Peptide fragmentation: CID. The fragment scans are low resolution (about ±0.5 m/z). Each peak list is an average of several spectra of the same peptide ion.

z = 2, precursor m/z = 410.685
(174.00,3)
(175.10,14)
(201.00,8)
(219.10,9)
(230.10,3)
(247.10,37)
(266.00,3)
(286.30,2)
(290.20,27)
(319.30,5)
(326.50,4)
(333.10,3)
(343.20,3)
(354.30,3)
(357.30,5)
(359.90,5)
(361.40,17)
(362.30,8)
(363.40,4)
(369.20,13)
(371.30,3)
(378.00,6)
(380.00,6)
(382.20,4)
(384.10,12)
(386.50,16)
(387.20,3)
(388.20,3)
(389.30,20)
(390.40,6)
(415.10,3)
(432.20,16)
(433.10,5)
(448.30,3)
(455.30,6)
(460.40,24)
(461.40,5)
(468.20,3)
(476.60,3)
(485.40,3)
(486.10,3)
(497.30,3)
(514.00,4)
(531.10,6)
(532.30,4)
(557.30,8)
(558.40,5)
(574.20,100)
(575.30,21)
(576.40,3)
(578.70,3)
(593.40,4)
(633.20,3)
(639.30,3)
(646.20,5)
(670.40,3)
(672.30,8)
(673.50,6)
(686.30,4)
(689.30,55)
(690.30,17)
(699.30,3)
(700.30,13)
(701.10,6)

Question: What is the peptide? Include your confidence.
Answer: MDNAVDR
Estimated confidence: 99%

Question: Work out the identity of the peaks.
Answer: {"y1": 175.10, "a2": 219.10, "b2": 247.10, "y2": 290.20, "a3": 333.10, "b3-H2O": 343.20, "y3": 389.30, "y3 13C": 390.40, "b4": 432.20, "b4 13C": 433.10, "y4": 460.40, "y4 13C": 461.40, "y5-NH3": 557.30, "y5": 574.20, "y5 13C": 575.30, "b6": 646.20, "y6-NH3": 672.30, "y6": 689.30, "y6 13C": 690.30}

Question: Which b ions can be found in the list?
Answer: b2, b4 and b6.

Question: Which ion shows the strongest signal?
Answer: The signal at m/z 574.20 corresponds to y5, namely the last 5 residues (NAVDR), charge 1+.